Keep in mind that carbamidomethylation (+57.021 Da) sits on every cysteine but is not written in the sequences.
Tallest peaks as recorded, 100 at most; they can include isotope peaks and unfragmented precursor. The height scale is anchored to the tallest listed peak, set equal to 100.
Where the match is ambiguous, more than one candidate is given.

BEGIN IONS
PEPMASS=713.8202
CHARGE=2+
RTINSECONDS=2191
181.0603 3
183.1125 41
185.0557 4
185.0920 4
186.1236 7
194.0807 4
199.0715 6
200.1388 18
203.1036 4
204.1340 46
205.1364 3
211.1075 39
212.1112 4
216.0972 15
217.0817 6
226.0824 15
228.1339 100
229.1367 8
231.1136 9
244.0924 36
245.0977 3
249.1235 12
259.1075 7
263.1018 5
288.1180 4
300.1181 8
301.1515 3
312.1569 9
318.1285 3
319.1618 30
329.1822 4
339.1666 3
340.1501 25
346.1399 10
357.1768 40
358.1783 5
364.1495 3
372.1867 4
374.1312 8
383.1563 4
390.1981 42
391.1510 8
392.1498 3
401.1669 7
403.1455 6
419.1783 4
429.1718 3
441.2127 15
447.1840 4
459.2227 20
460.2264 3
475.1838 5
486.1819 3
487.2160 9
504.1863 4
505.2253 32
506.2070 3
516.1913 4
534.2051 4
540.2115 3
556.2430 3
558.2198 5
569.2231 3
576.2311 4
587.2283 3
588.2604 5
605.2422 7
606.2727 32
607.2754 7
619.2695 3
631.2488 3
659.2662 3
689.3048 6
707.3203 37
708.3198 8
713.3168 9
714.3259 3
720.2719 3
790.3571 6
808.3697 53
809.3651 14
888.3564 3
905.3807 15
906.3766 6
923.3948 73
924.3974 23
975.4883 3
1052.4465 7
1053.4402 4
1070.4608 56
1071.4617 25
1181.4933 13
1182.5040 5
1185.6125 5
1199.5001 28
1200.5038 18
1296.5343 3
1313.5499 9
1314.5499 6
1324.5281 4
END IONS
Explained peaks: 204.1340 (y2) | 319.1618 (y3) | 390.1981 (y4) | 505.2253 (y5) | 606.2727 (y6) | 707.3203 (y7) | 808.3697 (y8) | 923.3948 (y9) | 1070.4608 (y10) | 1199.5001 (y11) | 1313.5499 (y12) | 228.1339 (b2) | 357.1768 (b3) | 619.2695 (b5) | 186.1236 (y2-H2O) | 301.1515 (y3-H2O) | 372.1867 (y4-H2O) | 588.2604 (y6-H2O) | 689.3048 (y7-H2O) | 790.3571 (y8-H2O) | 1052.4465 (y10-H2O) | 1181.4933 (y11-H2O) | 211.1075 (b2-NH3) | 339.1666 (b3-H2O) | 340.1501 (b3-NH3) | 487.2160 (b4-NH3) | 905.3807 (b8-NH3) | 200.1388 (a2) | 329.1822 (a3) | 185.0920 (internal-TT-H2O) | 199.0715 (internal-DT-H2O) | 203.1036 (internal-TT) | 216.0972 (internal-NE-CO) | 217.0817 (internal-DT) | 226.0824 (internal-NE-H2O) | 244.0924 (internal-NE) | 263.1018 (internal-FD) | 288.1180 (internal-TDA) | 300.1181 (internal-DTT-H2O) | 318.1285 (internal-DTT) | 346.1399 (internal-FDT-H2O) | 364.1495 (internal-FDT) | 403.1455 (internal-TDAD) | 419.1783 (internal-DTTT) | 205.1364 (y2 M+1) | 212.1112 (b2-NH3 M+1) | 229.1367 (b2 M+1) | 245.0977 (internal-NE M+1) | 358.1783 (b3 M+1) | 607.2754 (y6 M+1) | 708.3198 (y7 M+1) | 906.3766 (b8-NH3 M+1) | 924.3974 (y9 M+1) | 1071.4617 (y10 M+1) | 1182.5040 (y11-H2O M+1) | 1200.5038 (y11 M+1) | 1314.5499 (y12 M+1)
Ranking:
1) LNEFDTTTDADGK (firm, 99%)
Modifications: none
Calculated monoisotopic mass: 1425.6260 Da
Protein: DUF4198 domain-containing protein (Rmet_5638, Q1LBH9)
Residues: 222-234
Observed mass: 1425.626 Da
Residues whose order the peaks leave open: G12-K13

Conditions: Material from Cupriavidus metallidurans CH34 was analysed. Sample conditions: medium: Tris-buffered mineral salt medium with sodium gluconate. The proteins had been digested by trypsin. The fragmentation method was HCD, and the measurements were made on Orbitrap Exploris 480.